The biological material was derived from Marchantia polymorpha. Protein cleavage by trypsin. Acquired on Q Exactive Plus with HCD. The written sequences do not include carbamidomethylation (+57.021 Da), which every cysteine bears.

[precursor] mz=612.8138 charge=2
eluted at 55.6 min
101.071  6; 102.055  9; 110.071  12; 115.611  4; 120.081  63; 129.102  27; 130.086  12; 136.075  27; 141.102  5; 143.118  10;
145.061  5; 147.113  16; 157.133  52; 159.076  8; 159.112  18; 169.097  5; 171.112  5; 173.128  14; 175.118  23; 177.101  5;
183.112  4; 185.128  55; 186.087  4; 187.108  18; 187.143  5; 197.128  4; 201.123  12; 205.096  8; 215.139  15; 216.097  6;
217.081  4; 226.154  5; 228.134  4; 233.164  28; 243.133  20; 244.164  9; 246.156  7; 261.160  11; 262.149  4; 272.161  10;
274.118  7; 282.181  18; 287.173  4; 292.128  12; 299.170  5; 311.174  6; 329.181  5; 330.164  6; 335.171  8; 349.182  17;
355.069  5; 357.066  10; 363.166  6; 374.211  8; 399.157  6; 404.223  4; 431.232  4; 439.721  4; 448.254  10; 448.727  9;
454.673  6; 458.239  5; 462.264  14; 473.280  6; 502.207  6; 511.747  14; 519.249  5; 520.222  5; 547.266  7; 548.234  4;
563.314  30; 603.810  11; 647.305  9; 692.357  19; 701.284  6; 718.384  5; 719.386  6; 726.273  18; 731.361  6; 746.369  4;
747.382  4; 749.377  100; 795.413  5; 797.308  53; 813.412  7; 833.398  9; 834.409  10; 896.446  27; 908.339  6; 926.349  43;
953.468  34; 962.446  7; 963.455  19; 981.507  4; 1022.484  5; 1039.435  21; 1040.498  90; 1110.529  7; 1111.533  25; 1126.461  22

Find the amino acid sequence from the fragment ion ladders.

The precursor at m/z 612.8138 with charge 2+ has a neutral mass of 1223.613 Da.

Series: y; read from: C-terminus; start: water plus a proton (19.018):
y1 175.118: +156.100 = R
y2 262.149: +87.031 = S
y3 349.182: +87.033 = S
y4 462.264: +113.082 = L/I
y5 563.314: +101.050 = T
y6 692.357: +129.043 = E
y7 749.377: +57.020 = G
y8 896.446: +147.069 = F
y9 953.468: +57.022 = G
y10 1040.498: +87.030 = S
y11 1111.533: +71.035 = A
Spacing between the final y ion and MH+: 113.09 = L/I

b ladder, starting at 1.007 for a proton, read from the N-terminus:
b2 185.128: +184.121 = possibly A + L/I (order not shown)
b3 272.161: +87.033 = S
b4 329.181: +57.020 = G

The matched peptide is LASGFGETLSSR, calculated mass 1223.615 Da. The masses do not tell L from I, so that choice is not read from the ladders.

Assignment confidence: 0.99
Annotation: 749.377 = y7; 1040.498 = y10; 120.081 = immonium F; 185.128 = b2; 157.133 = a2; 953.468 = y9; 563.314 = y5; 896.446 = y8; 1111.533 = y11; 175.118 = y1; 692.357 = y6; 349.182 = y3; 215.139 = internal TL; 173.128 = internal LS-28; 462.264 = y4; 511.747 = y10-18(2+); 201.123 = internal LS; 292.128 = internal SGF; 603.810 = precursor-18(2+); 272.161 = b3; 102.055 = immonium E; 244.164 = a3; 448.727 = y8(2+); 159.076 = internal AS; 205.096 = internal GF; 547.266 = y11-18(2+); 274.118 = internal SGF-18; 363.166 = internal ASGF; 311.174 = b4-18; 731.361 = y7-18; 216.097 = internal ASG; 177.101 = internal GF-28; 187.143 = internal TL-28; 1022.484 = y10-18; 458.239 = b5-18; 329.181 = b4; 145.061 = internal SG; 183.112 = internal LS-18; 197.128 = internal TL-18; 262.149 = y2; 439.721 = y8-18(2+)